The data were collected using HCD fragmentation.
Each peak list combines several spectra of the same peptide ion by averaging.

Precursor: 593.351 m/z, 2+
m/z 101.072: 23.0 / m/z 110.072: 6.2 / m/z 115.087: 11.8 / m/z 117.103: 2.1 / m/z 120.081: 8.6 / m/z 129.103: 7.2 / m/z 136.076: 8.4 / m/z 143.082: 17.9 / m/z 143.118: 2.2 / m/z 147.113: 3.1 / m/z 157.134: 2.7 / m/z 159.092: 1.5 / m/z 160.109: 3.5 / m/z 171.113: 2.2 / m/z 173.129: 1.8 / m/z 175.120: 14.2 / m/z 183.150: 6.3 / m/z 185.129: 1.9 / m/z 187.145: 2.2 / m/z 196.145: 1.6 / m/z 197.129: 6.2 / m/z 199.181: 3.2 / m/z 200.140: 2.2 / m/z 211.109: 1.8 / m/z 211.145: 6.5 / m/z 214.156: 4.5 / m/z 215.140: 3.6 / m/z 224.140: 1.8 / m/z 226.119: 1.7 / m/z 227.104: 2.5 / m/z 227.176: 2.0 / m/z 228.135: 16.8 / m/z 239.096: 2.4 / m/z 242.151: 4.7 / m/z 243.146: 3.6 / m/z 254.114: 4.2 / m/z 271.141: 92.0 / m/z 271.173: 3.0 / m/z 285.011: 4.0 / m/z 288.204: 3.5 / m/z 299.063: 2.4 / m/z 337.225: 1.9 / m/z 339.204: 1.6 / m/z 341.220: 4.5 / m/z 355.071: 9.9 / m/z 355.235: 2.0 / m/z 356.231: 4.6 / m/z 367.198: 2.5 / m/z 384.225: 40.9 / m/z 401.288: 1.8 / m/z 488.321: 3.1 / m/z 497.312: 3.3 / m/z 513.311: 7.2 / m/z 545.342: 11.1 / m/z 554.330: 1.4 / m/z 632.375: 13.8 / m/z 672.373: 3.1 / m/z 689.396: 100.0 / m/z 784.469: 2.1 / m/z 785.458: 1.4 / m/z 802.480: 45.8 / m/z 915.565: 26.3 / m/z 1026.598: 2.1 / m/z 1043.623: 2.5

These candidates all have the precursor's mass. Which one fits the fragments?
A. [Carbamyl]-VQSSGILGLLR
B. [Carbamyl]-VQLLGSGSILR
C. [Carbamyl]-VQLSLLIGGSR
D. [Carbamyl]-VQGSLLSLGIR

The answer is B. Number of matched b and y ions: 7 for A, 15 for B, 7 for C and 7 for D.

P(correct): 0.99
Ion assignments:
- 689.396: y7
- 271.141: b2
- 802.480: y8
- 384.225: b3
- 915.565: y9
- 101.072: Q immonium
- 143.082: b1
- 175.120: y1
- 632.375: y6
- 115.087: a1
- 545.342: y5
- 513.311: y10-H2O++
- 242.151: internal QL
- 356.231: a3
- 214.156: internal QL-CO
- 254.114: b2-NH3
- 243.146: a2
- 288.204: y2
- 497.312: b4
- 199.181: internal LL-CO
- 672.373: y7-NH3
- 488.321: y4
- 1043.623: y10
- 367.198: b3-NH3
- 143.118: internal LG-CO
- 171.113: internal LG
- 784.469: y8-H2O
- 1026.598: y10-NH3
- 355.235: internal QLL
- 227.176: internal LL
- 401.288: y3
- 554.330: b5
- 785.458: y8-NH3